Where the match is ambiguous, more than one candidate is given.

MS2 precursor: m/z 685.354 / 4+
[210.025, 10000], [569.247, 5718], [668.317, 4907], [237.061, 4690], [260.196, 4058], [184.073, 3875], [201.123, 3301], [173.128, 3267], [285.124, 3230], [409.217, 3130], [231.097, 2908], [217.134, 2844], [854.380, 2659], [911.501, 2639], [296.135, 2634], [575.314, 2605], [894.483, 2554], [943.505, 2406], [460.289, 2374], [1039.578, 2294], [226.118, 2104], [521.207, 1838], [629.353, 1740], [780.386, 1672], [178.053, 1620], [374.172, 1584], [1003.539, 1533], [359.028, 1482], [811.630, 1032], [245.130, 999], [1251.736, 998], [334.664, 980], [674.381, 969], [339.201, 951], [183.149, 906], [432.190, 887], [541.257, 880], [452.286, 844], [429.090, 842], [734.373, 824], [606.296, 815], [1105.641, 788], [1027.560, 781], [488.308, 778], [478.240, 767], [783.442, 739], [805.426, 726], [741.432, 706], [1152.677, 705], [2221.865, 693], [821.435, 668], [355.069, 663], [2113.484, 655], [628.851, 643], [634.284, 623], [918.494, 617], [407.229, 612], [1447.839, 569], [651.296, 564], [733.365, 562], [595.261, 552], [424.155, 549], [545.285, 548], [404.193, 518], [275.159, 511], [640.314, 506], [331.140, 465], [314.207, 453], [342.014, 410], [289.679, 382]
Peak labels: 260.196 = y2+; 285.124 = b5++; 296.135 = b3+; 331.140 = internal GIC(cam); 334.664 = b6++; 374.172 = internal PFE; 409.217 = b4+; 424.155 = internal FEM(ox); 488.308 = y4+; 521.207 = internal PFEM(ox); 541.257 = a5+; 569.247 = b5+; 668.317 = b6+; 854.380 = b8+; 894.483 = y14++; 1039.578 = y8+; 1152.677 = y9+; 1251.736 = y10+
Best match: THGIC(cam)VADPFEM(ox)IVLKEFFIDLK
Est. probability: 0.99
Next best: -
Elemental formula: C127H196N28O35S2; Monoisotopic mass: 2737.3859 Da; Share of listed intensity explained: 35%; Bond coverage: 11 of 22; Residues the ladder does not order: T1-G3, A7-D8, F10-I13, K16-F19, I20-D21, L22-K23

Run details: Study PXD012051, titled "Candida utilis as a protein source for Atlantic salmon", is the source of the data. The sample was obtained from Salmo salar. Conditions of this sample: material: blood plasma. Digestion enzyme: trypsin. Data acquired on Q Exactive.